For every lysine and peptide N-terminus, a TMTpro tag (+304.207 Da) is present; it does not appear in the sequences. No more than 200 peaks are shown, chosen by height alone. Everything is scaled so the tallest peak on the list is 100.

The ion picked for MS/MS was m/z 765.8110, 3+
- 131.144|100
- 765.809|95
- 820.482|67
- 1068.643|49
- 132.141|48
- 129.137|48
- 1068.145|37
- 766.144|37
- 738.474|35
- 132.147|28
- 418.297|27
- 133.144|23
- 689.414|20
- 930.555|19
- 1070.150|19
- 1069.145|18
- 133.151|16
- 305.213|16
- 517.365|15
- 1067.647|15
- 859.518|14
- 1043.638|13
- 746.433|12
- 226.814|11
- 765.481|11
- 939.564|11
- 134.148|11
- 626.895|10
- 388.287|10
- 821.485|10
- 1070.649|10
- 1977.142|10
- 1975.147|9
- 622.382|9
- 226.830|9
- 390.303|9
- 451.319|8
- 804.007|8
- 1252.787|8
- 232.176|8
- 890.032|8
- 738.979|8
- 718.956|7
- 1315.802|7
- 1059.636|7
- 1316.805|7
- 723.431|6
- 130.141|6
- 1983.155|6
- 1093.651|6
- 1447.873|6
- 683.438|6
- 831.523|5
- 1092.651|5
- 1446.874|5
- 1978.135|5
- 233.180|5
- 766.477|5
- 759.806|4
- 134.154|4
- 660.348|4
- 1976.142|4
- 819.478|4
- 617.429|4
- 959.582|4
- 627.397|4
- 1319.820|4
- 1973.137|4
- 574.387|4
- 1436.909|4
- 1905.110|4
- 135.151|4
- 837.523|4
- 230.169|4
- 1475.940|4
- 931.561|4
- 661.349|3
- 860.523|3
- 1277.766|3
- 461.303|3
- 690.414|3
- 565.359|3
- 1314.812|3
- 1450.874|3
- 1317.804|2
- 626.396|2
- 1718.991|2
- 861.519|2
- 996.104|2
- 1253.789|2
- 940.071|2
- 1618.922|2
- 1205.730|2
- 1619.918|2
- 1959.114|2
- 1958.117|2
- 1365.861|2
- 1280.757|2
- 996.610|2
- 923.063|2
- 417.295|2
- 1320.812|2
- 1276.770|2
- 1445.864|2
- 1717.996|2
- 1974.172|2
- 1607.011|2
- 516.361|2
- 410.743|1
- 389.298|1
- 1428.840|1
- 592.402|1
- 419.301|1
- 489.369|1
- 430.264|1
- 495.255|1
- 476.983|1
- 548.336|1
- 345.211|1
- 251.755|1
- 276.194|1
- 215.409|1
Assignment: IVGDGIAIKPTGNK
Reliability: firm, 99%
Modifications: only the fixed ones | Molecular formula: C85[13C]21H182N20[15N]6O28 | Theoretical neutral mass: 2294.4144 Da | Precursor mass error: -1.4 ppm | Explained intensity: 69% | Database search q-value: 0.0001 | Order taken from the database: none
Explained peaks:
451.319	y1
565.359	y2
622.382	y3
723.431	y4
820.482	y5
410.743	y5++
1252.787	y6
626.895	y6++
1365.861	y7
683.438	y7++
1436.909	y8
718.956	y8++
1607.011	y10
804.007	y10++
890.032	y12++
939.564	y13++
418.297	b1
517.365	b2
574.387	b3
689.414	b4
746.433	b5
859.518	b6
930.555	b7
1043.638	b8
1475.940	b9
738.474	b9++
837.523	b11++
923.063	b13++
548.336	y2-NH3
390.303	a1
489.369	a2
831.523	a6
759.806	precursor-H2O+++
765.809	precursor+++
617.429	int. AIK
305.213	cleaved tag
129.137	reporter
130.141	reporter
131.144	reporter
132.141	reporter
132.147	reporter
133.144	reporter
133.151	reporter
134.148	reporter
134.154	reporter
135.151	reporter
419.301	b1 isotope
627.397	y6++ isotope
690.414	b4 isotope
738.979	b9++ isotope
766.144	precursor+++ isotope
766.477	precursor+++ 2nd isotope
821.485	y5 isotope
860.523	b6 isotope
861.519	b6 2nd isotope
931.561	b7 isotope
940.071	y13++ isotope
1253.789	y6 isotope

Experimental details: Digested with trypsin. MS instrument: Orbitrap Fusion Lumos.